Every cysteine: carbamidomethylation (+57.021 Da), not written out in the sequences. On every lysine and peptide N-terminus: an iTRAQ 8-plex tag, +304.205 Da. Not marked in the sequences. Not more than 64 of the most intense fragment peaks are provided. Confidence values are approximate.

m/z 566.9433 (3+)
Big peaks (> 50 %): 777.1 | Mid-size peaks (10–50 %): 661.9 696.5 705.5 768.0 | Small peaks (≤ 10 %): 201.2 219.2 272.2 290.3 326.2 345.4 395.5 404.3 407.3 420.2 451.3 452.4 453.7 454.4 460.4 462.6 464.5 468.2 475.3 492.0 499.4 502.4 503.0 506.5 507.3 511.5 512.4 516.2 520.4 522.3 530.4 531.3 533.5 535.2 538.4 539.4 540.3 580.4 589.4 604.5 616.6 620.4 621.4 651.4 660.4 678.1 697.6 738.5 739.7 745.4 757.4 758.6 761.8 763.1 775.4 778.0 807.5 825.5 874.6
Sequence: M[Oxidation]GAASSVDAEDGLR
P(correct): 90%
PTMs: oxidation on M1; Formula: C61[13C]7H115N20[15N]O27S; Theoretical neutral mass: 1697.8197 Da; Mass error: -6.8 ppm; Bond coverage: 8 of 13; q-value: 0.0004; Stretches of unproven order: M1-A3, S6-V7, D11-L13
Labelled peaks:
460.4,y4
520.4,b8++
580.4,b3
589.4,y5
651.4,b4
660.4,y6
738.5,b5
763.1,b13++
775.4,y7

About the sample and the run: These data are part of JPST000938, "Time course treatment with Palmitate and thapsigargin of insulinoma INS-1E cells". Sample species: Rattus rattus. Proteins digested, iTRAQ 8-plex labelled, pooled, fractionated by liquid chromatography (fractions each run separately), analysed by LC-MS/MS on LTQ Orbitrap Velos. The sample: material: INS-1E insulinoma cells; strain: INS-1E. enzyme=trypsin. MS instrument: LTQ Orbitrap Velos | fragmentation: CID. Low-resolution MS/MS; allow 0.5 m/z on fragment masses.